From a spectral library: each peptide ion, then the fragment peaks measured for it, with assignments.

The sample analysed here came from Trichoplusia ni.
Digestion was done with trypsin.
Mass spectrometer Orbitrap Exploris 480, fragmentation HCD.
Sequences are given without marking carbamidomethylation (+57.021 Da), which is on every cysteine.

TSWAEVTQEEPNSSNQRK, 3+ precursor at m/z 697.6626
130.065 12
132.081 8
143.081 8
159.092 100 immonium W
161.092 26 a2+
170.060 5
187.087 8
189.087 14 b2+
201.087 12 int(AE)
201.123 7 int(VT)
204.135 8
212.103 5 int(PN)
230.114 14 int(TQ)
230.129 8 int(WA-CO)
241.097 4
246.123 7 int(SW-CO)
258.108 5 int(QE)
258.124 11 int(WA)
274.119 7 int(SW)
300.156 5 int(AEV)
312.156 4
317.218 4
357.155 19 b3-H2O+
359.155 8 int(TQE)
375.165 8 b3+
387.169 11 int(WAE)
401.204 4 int(AEVT)
428.192 5 b4-H2O+
446.203 5 b4+
458.227 4 int(EVTQ)
465.741 20 y8++
488.198 7 int(TQEE)
530.245 4
530.738 5
539.748 4
587.273 4
594.784 4 y10++
632.349 6 y5+
650.303 10 y11-NH3++
658.811 7 y11++
659.315 8 y11++ M+1
688.845 5
700.334 4 y12-H2O++
700.830 5 y12-NH3++
709.336 32 y12++
719.380 11 y6+
750.359 5 y13-NH3++
758.871 16 y13++
802.381 6
814.388 8 y14-H2O++
823.392 19 y14++
833.424 6 y7+
850.402 4 y15-NH3++
858.911 28 y15++
913.450 10 y8-NH3+
930.475 95 y8+
951.950 8 y16++
952.449 11 y16++ M+1
1042.496 4 y9-NH3+
1059.517 23 y9+
1171.544 4 y10-NH3+
1188.558 23 y10+
1316.625 11 y11+
1417.667 12 y12+
Chance of being right: 99%